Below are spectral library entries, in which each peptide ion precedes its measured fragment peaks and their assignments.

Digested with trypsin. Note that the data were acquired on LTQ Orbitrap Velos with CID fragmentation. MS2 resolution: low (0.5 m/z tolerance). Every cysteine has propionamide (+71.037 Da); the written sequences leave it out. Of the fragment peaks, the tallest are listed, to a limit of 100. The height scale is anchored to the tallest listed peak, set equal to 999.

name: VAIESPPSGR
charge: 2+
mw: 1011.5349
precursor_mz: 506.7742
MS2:
159.06: 15 / 171.06: 24 "b2" / 175.15: 16
216.09: 17 / 225.17: 25 / 239.13: 42
243.08: 48 / 253.13: 20 / 262.21: 12
271.17: 17 / 283.11: 15 / 284.13: 58
288.22: 35 / 291.74: 20 / 299.15: 36
300.30: 20 / 308.80: 20 / 314.30: 15
316.13: 128 / 317.13: 15 / 330.21: 23
333.24: 13 / 356.23: 25 / 357.26: 20
369.25: 14 / 385.36: 27 "a4" / 387.24: 22
391.84: 32 / 393.35: 13 / 395.34: 14
403.29: 17 / 413.09: 233 "b4 or y8-H2O²⁺" / 414.13: 48
416.34: 34 "y4" / 421.83: 379 "y8²⁺" / 442.39: 12
444.40: 12 / 447.09: 18 / 453.37: 20
454.34: 16 / 455.35: 14 / 457.46: 29
461.37: 19 / 462.48: 13 / 465.38: 17
466.64: 12 / 467.27: 15 / 471.14: 14
472.31: 62 "a5" / 473.16: 17 / 474.62: 15
477.27: 15 / 479.33: 21 / 480.42: 31
481.53: 13 / 482.32: 162 "b5-H2O" / 483.33: 32 "b5-H2O isotope"
484.62: 21 / 485.59: 22 / 488.36: 64
489.44: 296 / 490.32: 107 / 491.26: 13
494.58: 25 / 495.26: 25 "y5-H2O" / 498.02: 999 "parent-H2O²⁺"
498.78: 286 / 513.32: 214 "y5" / 514.31: 45 "y5 isotope"
553.31: 14 / 579.08: 11 / 597.39: 17
600.37: 414 "y6" / 601.39: 75 "y6 isotope" / 602.50: 14
610.31: 44 / 621.27: 12 / 623.50: 20
637.69: 20 / 653.04: 100 / 679.46: 16
694.38: 19 / 697.40: 353 / 698.41: 111
699.49: 13 / 703.63: 66 / 708.71: 19
711.40: 18 / 722.48: 53 / 729.40: 285 "y7"
730.52: 60 "y7 isotope" / 738.46: 13 / 772.47: 24
826.42: 31 / 827.55: 13 / 842.52: 88 "y8"
843.57: 28 "y8 isotope" / 867.63: 18 / 885.55: 108
913.56: 13
Probability: 99%

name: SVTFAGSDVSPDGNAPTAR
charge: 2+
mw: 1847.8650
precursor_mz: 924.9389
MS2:
417.19: 41 "b4-H2O" / 444.26: 330 "y4" / 445.30: 54 "y4 isotope"
470.25: 18 / 478.38: 17 / 488.28: 49 "b5-H2O"
506.44: 29 "b5" / 515.34: 155 "y5" / 516.38: 29 "y5 isotope"
545.22: 50 / 579.35: 16 / 614.37: 35
629.51: 29 "y6" / 632.40: 44 "b7-H2O" / 633.48: 17 "b7-H2O isotope"
642.41: 18 / 650.43: 29 "b7" / 660.42: 23
661.31: 16 / 678.41: 29 / 686.47: 90 "y7"
687.44: 43 "y7 isotope" / 707.70: 23 / 708.53: 25
711.41: 16 / 729.37: 55 / 730.36: 25
747.34: 92 "b8-H2O" / 748.38: 51 / 765.38: 149 "b8"
766.45: 47 "b8 isotope" / 772.60: 29 / 781.62: 135 "y16²⁺"
782.40: 24 / 801.45: 37 "y8" / 816.41: 20
818.58: 22 / 823.32: 60 / 823.93: 20
828.52: 61 / 829.57: 36 / 832.24: 148 "y17²⁺"
833.06: 23 / 836.39: 20 / 846.42: 335 "b9-H2O"
847.50: 114 "b9-H2O isotope" / 864.41: 216 "b9" / 865.44: 66 "b9 isotope"
866.67: 23 / 880.50: 31 "y9-H2O" / 881.60: 31
897.48: 22 / 898.50: 999 "y9" / 899.46: 338 "y9 isotope"
900.55: 92 / 907.26: 155 / 908.20: 85
915.70: 73 / 916.58: 21 / 933.41: 119 "b10-H2O"
934.48: 64 "b10-H2O isotope" / 935.51: 21 / 951.61: 123 "b10"
952.59: 51 "b10 isotope" / 967.58: 23 "y10-H2O" / 968.60: 26
985.54: 945 "y10" / 986.54: 410 "y10 isotope" / 987.53: 76
1084.56: 180 "y11" / 1085.71: 69 "y11 isotope" / 1086.57: 30
1163.49: 25 "b12" / 1164.56: 23 / 1199.70: 141 "y12"
1200.75: 79 "y12 isotope" / 1286.72: 93 "y13" / 1287.67: 54 "y13 isotope"
1288.60: 18 / 1317.73: 22 / 1325.65: 21 "y14-H2O"
1326.70: 28 "y14-NH3" / 1327.69: 19 "y14-NH3 isotope" / 1334.59: 68 "b14"
1335.65: 71 "b14 isotope" / 1336.60: 19 / 1343.68: 291 "y14"
1344.63: 147 "y14 isotope" / 1345.68: 32 / 1370.67: 17
1387.62: 106 "b15-H2O" / 1388.68: 58 / 1389.70: 40
1405.57: 234 "b15" / 1406.65: 157 "b15 isotope" / 1407.80: 45
1414.74: 78 "y15" / 1415.74: 74 "y15 isotope" / 1674.74: 26 "b18"
1675.62: 26 "b18 isotope"
Probability: 99%

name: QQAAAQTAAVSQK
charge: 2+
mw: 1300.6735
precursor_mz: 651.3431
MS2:
311.13: 36 "b3-NH3" / 362.19: 90 "y3" / 382.16: 42 "b4-NH3"
453.14: 46 "b5-NH3" / 461.28: 26 "y4" / 523.22: 11
532.34: 40 "y5" / 581.43: 13 / 603.38: 33 "y6"
625.23: 12 / 633.96: 181 / 634.92: 11
642.54: 999 "parent-H2O²⁺" / 643.35: 22 / 682.30: 24 "b7-NH3"
704.44: 67 "y7" / 705.42: 15 "y7 isotope" / 735.35: 33
753.42: 12 "b8-NH3" / 815.47: 11 / 824.33: 47 "b9-NH3"
825.46: 12 "b9-NH3 isotope" / 832.50: 79 "y8" / 833.50: 27 "y8 isotope"
903.50: 67 "y9" / 904.63: 22 "y9 isotope" / 922.58: 10
923.53: 56 "b10-NH3" / 924.59: 21 "b10-NH3 isotope" / 940.60: 20 "b10"
974.62: 30 "y10" / 1045.70: 37 "y11" / 1046.59: 20 "y11 isotope"
Probability: 99%